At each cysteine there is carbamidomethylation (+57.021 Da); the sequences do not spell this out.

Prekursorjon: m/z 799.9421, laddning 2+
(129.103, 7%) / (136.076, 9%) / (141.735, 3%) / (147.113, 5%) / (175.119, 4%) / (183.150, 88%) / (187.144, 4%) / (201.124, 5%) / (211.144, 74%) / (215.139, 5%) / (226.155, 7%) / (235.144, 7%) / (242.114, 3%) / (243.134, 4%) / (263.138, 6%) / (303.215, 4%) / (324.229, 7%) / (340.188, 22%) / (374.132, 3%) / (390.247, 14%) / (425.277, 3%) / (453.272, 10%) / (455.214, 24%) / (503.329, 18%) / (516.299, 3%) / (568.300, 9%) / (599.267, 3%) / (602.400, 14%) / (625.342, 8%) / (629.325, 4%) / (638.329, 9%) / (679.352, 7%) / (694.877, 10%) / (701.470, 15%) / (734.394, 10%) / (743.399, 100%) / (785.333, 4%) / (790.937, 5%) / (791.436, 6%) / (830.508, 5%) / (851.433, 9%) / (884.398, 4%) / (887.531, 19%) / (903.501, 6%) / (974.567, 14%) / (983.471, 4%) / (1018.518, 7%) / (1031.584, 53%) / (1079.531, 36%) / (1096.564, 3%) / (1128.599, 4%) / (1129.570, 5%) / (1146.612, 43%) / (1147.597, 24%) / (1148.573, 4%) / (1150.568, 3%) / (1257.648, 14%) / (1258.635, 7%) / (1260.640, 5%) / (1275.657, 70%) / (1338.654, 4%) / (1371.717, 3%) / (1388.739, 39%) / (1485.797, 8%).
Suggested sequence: IPIEDGSGEVVLSRK (firm, 99%)
PTMs: none | Monoisotopic mass: 1597.8675 Da | Precursor error: +1.3 ppm | Bond coverage: 14 of 14 | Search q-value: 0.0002 | Protein: Complement C3 (C3, P01024) | Observed mass: 1597.870 Da | Order not shown by the fragments: none
Fragment matches:
(129.103, 7%) "y1-18" / (136.076, 9%) "?" / (141.735, 3%) "?" / (147.113, 5%) "y1" / (175.119, 4%) "?" / (183.150, 88%) "a2" / (187.144, 4%) "?" / (201.124, 5%) "int LS" / (211.144, 74%) "b2" / (215.139, 5%) "int IE-28" / (226.155, 7%) "?" / (235.144, 7%) "?" / (242.114, 3%) "?" / (243.134, 4%) "int IE" / (263.138, 6%) "?" / (303.215, 4%) "y2" / (324.229, 7%) "b3" / (340.188, 22%) "int PIE" / (374.132, 3%) "?" / (390.247, 14%) "y3" / (425.277, 3%) "a4" / (453.272, 10%) "b4" / (455.214, 24%) "int PIED" / (503.329, 18%) "y4" / (516.299, 3%) "y10(2+)" / (568.300, 9%) "b5" / (599.267, 3%) "int PIEDGS" / (602.400, 14%) "y5" / (625.342, 8%) "?" / (629.325, 4%) "y12-18(2+)" / (638.329, 9%) "y12(2+)" / (679.352, 7%) "?" / (694.877, 10%) "y13(2+)" / (701.470, 15%) "y6" / (734.394, 10%) "y14-18(2+)" / (743.399, 100%) "y14(2+)" / (785.333, 4%) "?" / (790.937, 5%) "precursor-18(2+)" / (791.436, 6%) "precursor-17(2+)" / (830.508, 5%) "y7" / (851.433, 9%) "?" / (884.398, 4%) "?" / (887.531, 19%) "y8" / (903.501, 6%) "?" / (974.567, 14%) "y9" / (983.471, 4%) "?" / (1018.518, 7%) "?" / (1031.584, 53%) "y10" / (1079.531, 36%) "?" / (1096.564, 3%) "b11" / (1128.599, 4%) "y11-18" / (1129.570, 5%) "?" / (1146.612, 43%) "y11" / (1147.597, 24%) "?" / (1148.573, 4%) "?" / (1150.568, 3%) "?" / (1257.648, 14%) "y12-18" / (1258.635, 7%) "y12-17" / (1260.640, 5%) "?" / (1275.657, 70%) "y12" / (1338.654, 4%) "?" / (1371.717, 3%) "y13-17" / (1388.739, 39%) "y13" / (1485.797, 8%) "y14".
Probably mixed in: YVTSAPMPEPQAPGR (2+), giving y1 175.119, b2 263.138, y6 625.342, y10 1079.531, y11 1150.568, y13 1338.654

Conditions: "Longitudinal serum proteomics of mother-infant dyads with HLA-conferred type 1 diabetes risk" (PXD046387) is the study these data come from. Source species: Homo sapiens. Sample details: material: serum; clinical group: HLA-conferred type 1 diabetes risk; time: time of delivery. Protease for the digest: trypsin. MS instrument: Q Exactive HF | fragmentation: HCD.